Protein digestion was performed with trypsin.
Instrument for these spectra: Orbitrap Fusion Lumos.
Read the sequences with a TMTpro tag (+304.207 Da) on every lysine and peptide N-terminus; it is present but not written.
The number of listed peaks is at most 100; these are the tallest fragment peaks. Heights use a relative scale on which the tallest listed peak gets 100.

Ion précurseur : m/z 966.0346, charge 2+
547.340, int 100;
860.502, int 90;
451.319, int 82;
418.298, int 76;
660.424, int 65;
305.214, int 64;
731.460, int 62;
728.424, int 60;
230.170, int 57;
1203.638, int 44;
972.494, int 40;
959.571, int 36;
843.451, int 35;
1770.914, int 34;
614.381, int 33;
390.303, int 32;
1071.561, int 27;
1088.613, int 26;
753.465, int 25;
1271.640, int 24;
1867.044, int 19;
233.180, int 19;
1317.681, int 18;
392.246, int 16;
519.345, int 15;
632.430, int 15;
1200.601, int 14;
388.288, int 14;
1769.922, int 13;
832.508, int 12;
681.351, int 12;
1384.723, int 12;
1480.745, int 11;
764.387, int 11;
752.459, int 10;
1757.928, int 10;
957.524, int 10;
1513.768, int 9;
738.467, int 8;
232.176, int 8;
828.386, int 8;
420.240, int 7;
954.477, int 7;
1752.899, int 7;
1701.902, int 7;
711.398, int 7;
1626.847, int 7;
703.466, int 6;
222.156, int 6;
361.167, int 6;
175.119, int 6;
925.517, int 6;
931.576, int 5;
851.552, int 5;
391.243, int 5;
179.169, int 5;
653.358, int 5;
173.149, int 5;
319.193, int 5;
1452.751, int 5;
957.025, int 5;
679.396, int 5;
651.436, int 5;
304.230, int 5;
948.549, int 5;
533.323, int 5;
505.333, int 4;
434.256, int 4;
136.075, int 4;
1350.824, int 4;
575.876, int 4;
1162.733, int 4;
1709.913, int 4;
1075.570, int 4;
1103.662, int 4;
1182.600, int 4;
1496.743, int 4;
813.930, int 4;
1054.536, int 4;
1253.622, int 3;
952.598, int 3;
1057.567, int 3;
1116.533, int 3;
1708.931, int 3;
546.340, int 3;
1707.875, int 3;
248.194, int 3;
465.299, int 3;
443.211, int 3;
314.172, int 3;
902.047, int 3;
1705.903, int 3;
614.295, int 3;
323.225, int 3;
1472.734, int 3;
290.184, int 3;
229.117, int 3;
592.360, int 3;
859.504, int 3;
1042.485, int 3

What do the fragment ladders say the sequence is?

Neutral precursor mass: 1930.055 Da, from m/z 966.0346 at charge 2+.

Reading the y ions from the C-terminus, with water plus a proton (19.018) as the start:
y1 451.319: +432.301 = K(+304.21)
y2 614.381: +163.062 = Y
y3 728.424: +114.043 = N
y4 843.451: +115.027 = D
y5 972.494: +129.043 = E
y6 1071.561: +99.067 = V
y7 1200.601: +129.040 = E
y8 1271.640: +71.039 = A
y9 1384.723: +113.083 = L/I
y10 1513.768: +129.045 = E
Interval from the last y ion to the full peptide (MH+): 417.29 = L/I with the terminal +304.21

b ions read from the N-terminal end; the starting point is a proton (1.007):
b1 418.298: +417.291 = L/I with the terminal +304.21
b2 547.340: +129.042 = E
b3 660.424: +113.084 = L/I
b4 731.460: +71.036 = A
b5 860.502: +129.042 = E
b6 959.571: +99.069 = V
b7 1088.613: +129.042 = E
b8 1203.638: +115.025 = D
b9 1317.681: +114.043 = N
b10 1480.745: +163.064 = Y
Step from the final b ion to the whole peptide (MH+ - H2O): 432.31 = K(+304.21)

The spectrum matches LELAEVEDNYK, whose calculated mass is 1930.054 Da. The steps do not tell L from I, so the letters chosen there are not shown by the ladders.

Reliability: 99%
Fragment assignments:
b2: 547.340
b5: 860.502
y1: 451.319
b1: 418.298
b3: 660.424
whole tag: 305.214
b4: 731.460
y3: 728.424
b8: 1203.638
y5: 972.494
b6: 959.571
y4: 843.451
y2: 614.381
a1: 390.303
y6: 1071.561
b7: 1088.613
y8: 1271.640
b9: 1317.681
a2: 519.345
a3: 632.430
y7: 1200.601
a5: 832.508
y9: 1384.723
b10: 1480.745
prec-NH3++: 957.524
y10: 1513.768
y5-H2O: 954.477
y3-NH3: 711.398
a4: 703.466
a6: 931.576
a10: 1452.751
prec-H2O++: 957.025
imm. Y: 136.075
y7-H2O: 1182.600
y10-NH3: 1496.743
y6-NH3: 1054.536
y8-H2O: 1253.622
internal-ELAE: 443.211
internal-ELA: 314.172
internal-EV: 229.117